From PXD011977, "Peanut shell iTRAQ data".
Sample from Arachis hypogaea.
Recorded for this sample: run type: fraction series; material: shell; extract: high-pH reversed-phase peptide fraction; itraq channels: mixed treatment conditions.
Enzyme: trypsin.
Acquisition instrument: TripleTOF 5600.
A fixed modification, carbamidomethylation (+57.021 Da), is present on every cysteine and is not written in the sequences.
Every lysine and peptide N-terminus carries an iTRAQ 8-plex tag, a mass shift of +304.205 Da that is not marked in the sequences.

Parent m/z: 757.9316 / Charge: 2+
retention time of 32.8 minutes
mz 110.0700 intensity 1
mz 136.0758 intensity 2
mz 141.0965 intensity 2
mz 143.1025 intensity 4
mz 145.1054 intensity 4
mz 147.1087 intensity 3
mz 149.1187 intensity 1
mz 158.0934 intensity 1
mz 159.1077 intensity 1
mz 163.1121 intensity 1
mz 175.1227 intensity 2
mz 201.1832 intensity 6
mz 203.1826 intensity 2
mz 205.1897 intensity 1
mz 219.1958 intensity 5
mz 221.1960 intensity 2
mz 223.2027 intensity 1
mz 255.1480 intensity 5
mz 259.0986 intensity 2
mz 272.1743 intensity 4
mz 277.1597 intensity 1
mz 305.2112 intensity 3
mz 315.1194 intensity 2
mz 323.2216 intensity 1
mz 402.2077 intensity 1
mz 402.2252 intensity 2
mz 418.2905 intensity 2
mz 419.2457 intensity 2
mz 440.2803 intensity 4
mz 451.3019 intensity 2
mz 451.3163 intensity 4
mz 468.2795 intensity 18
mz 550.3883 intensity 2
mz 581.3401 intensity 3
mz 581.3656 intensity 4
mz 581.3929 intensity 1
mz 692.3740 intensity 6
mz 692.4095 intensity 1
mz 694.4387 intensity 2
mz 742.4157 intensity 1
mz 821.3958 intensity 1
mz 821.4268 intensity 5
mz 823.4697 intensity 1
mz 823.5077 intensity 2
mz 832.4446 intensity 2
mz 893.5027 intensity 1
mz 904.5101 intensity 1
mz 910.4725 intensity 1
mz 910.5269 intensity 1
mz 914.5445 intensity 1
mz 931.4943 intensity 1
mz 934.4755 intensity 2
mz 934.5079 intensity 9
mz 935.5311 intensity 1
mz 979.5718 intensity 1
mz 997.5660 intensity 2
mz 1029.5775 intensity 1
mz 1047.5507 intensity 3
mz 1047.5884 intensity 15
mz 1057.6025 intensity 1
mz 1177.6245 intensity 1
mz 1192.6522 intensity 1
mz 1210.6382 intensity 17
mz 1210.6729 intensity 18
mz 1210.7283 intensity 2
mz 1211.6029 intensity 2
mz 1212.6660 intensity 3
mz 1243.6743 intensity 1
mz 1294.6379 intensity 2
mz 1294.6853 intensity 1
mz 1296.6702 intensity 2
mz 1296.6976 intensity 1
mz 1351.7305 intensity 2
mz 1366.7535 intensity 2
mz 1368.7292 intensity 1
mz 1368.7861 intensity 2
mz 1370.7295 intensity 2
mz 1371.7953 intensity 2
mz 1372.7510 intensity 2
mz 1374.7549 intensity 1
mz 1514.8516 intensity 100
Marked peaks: 175.1227 y1+, 272.1743 y2+, 419.2457 y3+, 692.3740 y6+, 821.4268 y7+, 934.5079 y8+, 1047.5884 y9+, 468.2795 b1+, 581.3656 b2+, 694.4387 b3+, 823.5077 b4+, 910.5269 b5+, 997.5660 b6+, 1243.6743 b8+, 158.0934 y1-NH3+, 255.1480 y2-NH3+, 402.2077 y3-NH3+, 1029.5775 y9-H2O+, 440.2803 a1+, 136.0758 imm(Y)
Potential peptides:
#1 YILESSVFPR (0.99)
Mods: only the fixed ones | Mass error: +2.6 ppm | Matched intensity: 26% | Observed mass: 1513.849 Da | Residues whose order the peaks leave open: none